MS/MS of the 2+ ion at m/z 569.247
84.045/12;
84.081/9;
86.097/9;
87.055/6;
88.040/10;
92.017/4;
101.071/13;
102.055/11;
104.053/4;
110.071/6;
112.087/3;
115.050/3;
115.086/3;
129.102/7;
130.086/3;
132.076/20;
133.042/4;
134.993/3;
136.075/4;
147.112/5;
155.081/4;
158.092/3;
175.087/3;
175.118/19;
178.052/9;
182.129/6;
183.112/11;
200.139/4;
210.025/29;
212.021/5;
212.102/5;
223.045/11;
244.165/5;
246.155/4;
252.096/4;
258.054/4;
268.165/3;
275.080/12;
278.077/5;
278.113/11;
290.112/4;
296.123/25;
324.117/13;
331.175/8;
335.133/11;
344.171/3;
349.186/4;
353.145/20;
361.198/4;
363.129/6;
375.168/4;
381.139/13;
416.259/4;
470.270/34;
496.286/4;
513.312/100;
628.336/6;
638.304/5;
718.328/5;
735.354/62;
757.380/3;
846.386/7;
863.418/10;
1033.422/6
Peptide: NC[Carbamidomethyl]QPNYWR
Probability: 0.99
Other candidates: none found
Mods: carbamidomethylation on C2
Elemental formula: C49H68N16O14S
Explained intensity: 28%
Source protein: N(4)-(beta-N-acetylglucosaminyl)-L-asparaginase (AGA, P20933)
Order not shown by the fragments: N1-C2, N5-Y6
Annotation:
84.045/12 immonium Q-NH3;
84.081/9 ?;
86.097/9 ?;
87.055/6 a1;
88.040/10 ?;
92.017/4 ?;
101.071/13 immonium Q;
102.055/11 ?;
104.053/4 ?;
110.071/6 ?;
112.087/3 immonium R-NH3;
115.050/3 ?;
115.086/3 ?;
129.102/7 ?;
130.086/3 ?;
132.076/20 ?;
133.042/4 immonium C(cam);
134.993/3 ?;
136.075/4 immonium Y;
147.112/5 ?;
155.081/4 ?;
158.092/3 y1-NH3;
175.087/3 ?;
175.118/19 y1;
178.052/9 ?;
182.129/6 ?;
183.112/11 ?;
200.139/4 ?;
210.025/29 ?;
212.021/5 ?;
212.102/5 ?;
223.045/11 ?;
244.165/5 ?;
246.155/4 ?;
252.096/4 ?;
258.054/4 b2-NH3;
268.165/3 ?;
275.080/12 b2;
278.077/5 ?;
278.113/11 ?;
290.112/4 ?;
296.123/25 ?;
324.117/13 ?;
331.175/8 ?;
335.133/11 ?;
344.171/3 y2-NH3;
349.186/4 ?;
353.145/20 ?;
361.198/4 y2;
363.129/6 ?;
375.168/4 internal-PNY;
381.139/13 ?;
416.259/4 ?;
470.270/34 ?;
496.286/4 ?;
513.312/100 ?;
628.336/6 ?;
638.304/5 y4;
718.328/5 y5-NH3;
735.354/62 y5;
757.380/3 ?;
846.386/7 y6-NH3;
863.418/10 y6;
1033.422/6 ?

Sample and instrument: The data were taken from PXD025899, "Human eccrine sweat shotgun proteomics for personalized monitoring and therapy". This sample is of Homo sapiens origin. Recorded for this sample: material: eccrine sweat; clinical group: healthy. Proteolysis: trypsin. Data acquired on Q Exactive Plus. The peak lists were processed by MaxQuant, which moves fragments of known charge to their 1+ m/z.